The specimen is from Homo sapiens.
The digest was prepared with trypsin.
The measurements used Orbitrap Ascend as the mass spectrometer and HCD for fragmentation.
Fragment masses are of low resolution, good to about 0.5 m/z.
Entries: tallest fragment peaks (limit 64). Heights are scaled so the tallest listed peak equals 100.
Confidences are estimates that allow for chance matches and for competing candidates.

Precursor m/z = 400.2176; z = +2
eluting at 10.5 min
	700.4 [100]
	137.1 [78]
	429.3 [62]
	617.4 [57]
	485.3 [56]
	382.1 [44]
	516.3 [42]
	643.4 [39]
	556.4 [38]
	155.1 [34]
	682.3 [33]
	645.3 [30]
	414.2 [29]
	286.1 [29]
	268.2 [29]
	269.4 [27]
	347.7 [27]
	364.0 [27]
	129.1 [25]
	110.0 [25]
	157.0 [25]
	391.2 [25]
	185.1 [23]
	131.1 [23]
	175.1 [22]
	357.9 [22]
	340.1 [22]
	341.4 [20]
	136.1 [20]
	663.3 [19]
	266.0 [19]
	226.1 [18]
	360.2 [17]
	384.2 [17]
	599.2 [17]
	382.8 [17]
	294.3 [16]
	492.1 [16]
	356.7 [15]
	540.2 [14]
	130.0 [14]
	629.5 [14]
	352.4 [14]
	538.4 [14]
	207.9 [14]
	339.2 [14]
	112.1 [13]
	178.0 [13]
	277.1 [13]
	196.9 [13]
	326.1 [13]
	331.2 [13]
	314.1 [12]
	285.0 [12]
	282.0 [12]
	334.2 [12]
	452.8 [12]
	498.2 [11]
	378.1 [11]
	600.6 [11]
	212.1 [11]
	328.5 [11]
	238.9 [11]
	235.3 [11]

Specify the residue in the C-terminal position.
R = arginine.

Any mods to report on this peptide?
Yep: a heavy SILAC label on R8.

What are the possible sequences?
1. VGSAAQTR(+10.01) [0.99]

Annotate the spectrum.
700.4  y(7)
485.3  y(4)
643.4  y(6)
556.4  y(5)
414.2  y(3)
286.1  y(2)
129.1  a(2)
157.0  b(2)
391.2  precursor-H2O^2+
185.1  y(1)
226.1  b(3)-H2O